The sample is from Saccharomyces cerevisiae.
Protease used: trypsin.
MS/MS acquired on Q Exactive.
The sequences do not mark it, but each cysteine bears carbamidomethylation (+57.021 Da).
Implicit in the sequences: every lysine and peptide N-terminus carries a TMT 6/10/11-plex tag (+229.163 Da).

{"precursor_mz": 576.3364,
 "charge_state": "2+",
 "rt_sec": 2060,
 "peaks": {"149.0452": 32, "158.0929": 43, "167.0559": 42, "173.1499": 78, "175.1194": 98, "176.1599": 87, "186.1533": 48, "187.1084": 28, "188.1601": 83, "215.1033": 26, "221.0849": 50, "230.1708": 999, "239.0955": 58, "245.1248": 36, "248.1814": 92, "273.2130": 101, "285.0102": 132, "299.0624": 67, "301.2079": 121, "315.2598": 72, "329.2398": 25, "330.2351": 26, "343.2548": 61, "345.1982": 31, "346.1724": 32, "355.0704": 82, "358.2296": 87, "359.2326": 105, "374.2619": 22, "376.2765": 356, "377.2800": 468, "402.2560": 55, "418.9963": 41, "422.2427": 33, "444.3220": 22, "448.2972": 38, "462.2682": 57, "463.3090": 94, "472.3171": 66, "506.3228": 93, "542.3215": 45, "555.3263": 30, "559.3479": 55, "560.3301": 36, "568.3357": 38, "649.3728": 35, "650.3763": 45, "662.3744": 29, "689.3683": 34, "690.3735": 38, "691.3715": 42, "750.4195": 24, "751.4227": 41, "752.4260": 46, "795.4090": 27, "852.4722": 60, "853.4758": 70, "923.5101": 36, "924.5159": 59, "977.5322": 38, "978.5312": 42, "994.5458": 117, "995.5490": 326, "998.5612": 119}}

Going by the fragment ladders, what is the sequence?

Precursor record: m/z 576.3364 | charge 2+ | neutral mass 1150.658 Da.

From a start of water plus a proton (19.018), the y ions read from the C-terminal end:
y1 376.2765: +357.2587 = K(+229.16)
y2 463.3090: +87.0325 = S
y? 649.3728: +186.0638 = maybe W, or A + D, or E + G; order not shown
y? 750.4195: +101.0467 = T
MH+ minus the last y ion: 401.25 = maybe A + T, after taking off the terminal +229.16; order not shown

b ladder, starting at 1.007 for a proton, read from the N-terminus:
b1 301.2079: +300.2006 = A with the terminal +229.16
b2 402.2560: +101.0481 = T
b4 560.3301: +158.0741 = maybe A + S, or G + T; order not shown
b5 689.3683: +129.0382 = E
Between the last b ion and the whole peptide (MH+ - H2O): 444.29 = maybe K(+229.16) + S; order not shown

The complement of y 649.3728 lies 57.03 from b 560.3301: G

So the match is ATTGESK, and its mass works out to 1150.660 Da.

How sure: near certain, 98%
Interpreted peaks:
mz,ion
230.1708,intact tag
273.2130,a1
301.2079,b1
374.2619,a2
376.2765,y1
402.2560,b2
463.3090,y2
560.3301,b4
649.3728,y4
689.3683,b5
750.4195,y5